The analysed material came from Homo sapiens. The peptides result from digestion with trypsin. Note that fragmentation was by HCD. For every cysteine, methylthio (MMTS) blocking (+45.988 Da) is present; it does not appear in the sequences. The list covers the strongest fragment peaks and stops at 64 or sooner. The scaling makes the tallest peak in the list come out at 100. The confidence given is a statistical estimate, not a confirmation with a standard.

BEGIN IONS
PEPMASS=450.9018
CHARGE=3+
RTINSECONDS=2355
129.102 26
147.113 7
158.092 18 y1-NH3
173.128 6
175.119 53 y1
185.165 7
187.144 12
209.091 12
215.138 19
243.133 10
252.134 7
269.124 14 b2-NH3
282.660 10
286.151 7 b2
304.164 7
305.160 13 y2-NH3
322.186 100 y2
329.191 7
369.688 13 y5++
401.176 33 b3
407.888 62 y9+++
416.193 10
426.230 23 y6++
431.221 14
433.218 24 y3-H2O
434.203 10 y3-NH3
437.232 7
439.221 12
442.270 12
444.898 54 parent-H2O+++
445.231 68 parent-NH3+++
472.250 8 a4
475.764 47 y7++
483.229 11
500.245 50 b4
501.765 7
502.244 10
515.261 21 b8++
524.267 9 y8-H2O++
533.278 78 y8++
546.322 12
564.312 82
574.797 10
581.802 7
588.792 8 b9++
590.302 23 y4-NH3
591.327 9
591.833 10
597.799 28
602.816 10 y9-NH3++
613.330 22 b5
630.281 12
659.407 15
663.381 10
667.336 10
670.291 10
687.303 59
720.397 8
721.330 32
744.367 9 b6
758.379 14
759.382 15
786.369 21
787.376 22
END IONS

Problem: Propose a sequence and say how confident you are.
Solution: ERDVIMREFR
Confidence: confident
Runners-up: n/a
Likely co-fragmented peptide: ERTNEGVIEFR/3 at m/z 450.56, with y4 564.31, b5 630.28, y5 663.38, b6 687.30, y6 720.40, b7 786.37